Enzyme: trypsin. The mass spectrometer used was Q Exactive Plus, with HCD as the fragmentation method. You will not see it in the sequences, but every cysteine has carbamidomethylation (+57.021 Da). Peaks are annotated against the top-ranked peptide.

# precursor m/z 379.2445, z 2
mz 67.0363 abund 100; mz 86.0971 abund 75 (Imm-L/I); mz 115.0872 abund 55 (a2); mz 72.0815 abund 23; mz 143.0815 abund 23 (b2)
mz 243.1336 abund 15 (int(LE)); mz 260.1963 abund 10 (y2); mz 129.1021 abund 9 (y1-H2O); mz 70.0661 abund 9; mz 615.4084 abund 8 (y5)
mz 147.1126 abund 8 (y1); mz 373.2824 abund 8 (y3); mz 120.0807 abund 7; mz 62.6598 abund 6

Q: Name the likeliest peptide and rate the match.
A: AALEIIK
Probability correct: 99%

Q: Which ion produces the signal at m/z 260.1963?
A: Peak m/z 260.1963 -> y2: the last 2 residues (IK), charge 1+.